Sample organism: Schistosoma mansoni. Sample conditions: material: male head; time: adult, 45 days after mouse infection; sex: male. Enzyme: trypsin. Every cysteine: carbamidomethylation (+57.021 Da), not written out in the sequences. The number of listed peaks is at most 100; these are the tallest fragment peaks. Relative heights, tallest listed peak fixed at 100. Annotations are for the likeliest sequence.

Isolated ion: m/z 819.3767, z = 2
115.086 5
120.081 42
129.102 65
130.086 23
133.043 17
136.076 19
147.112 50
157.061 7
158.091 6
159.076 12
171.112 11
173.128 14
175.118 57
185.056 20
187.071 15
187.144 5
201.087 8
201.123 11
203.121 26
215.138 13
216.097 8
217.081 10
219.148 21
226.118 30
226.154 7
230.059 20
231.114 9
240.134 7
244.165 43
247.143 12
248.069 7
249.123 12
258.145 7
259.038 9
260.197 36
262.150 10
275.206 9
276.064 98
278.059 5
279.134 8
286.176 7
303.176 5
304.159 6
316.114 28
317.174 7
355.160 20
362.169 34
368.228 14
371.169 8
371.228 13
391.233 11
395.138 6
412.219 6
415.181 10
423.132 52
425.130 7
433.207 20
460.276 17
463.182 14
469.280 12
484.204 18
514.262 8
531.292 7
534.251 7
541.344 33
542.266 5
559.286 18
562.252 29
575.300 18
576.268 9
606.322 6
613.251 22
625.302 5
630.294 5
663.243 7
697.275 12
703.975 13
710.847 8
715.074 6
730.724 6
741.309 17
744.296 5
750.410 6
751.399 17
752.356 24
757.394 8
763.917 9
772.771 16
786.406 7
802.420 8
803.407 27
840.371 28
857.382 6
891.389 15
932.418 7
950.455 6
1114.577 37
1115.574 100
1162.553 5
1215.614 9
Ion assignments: {"y(1) +K": 147.112, "y(2) +K": 275.206, "y(9)": 1114.577, "y(10) +T": 1215.614, "b(2) +CD": 276.064, "b(3) +F": 423.132, "y(1)-H2O": 129.102, "y(1)-NH3": 130.086, "a(1)": 133.043, "a(2)": 248.069, "a(3)": 395.138, "int. PQE": 355.160, "int. PQEE": 484.204, "immonium F": 120.081}
Sequence: CDFTPQEEEQVKK [0.90]
Modified residues: only the fixed ones; Chemical formula: C69H108N18O26S; Intensity explained: 27%; Cleavages seen: 5 of 12; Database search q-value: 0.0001; Protein's organism: Schistosoma mansoni